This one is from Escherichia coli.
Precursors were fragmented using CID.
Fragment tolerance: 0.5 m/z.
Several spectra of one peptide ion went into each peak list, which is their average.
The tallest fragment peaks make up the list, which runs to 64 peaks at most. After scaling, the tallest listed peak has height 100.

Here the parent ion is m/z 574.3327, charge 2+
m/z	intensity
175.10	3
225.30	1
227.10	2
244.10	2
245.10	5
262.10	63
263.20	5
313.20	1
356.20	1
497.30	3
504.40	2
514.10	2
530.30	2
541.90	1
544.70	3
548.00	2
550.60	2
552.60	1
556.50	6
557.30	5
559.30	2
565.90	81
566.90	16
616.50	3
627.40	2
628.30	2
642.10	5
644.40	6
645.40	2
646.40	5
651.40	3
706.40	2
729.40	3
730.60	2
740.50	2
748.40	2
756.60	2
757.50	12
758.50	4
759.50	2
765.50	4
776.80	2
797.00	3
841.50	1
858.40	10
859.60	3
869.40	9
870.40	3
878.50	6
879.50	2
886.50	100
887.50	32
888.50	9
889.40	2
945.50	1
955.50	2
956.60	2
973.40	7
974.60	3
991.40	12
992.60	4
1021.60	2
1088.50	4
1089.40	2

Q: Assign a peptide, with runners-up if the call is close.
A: RLLNFLESR (prob. 0.99)

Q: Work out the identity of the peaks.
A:
175.10	y1
244.10	y2-H2O
245.10	y2-NH3
262.10	y2
497.30	b4
644.40	b5
645.40	b5 M+1
651.40	y5
740.50	b6-NH3
757.50	b6
758.50	b6 M+1
765.50	y6
869.40	b7-NH3
870.40	b7-NH3 M+1
878.50	y7
879.50	y7 M+1
886.50	b7
887.50	b7 M+1
991.40	y8
992.60	y8 M+1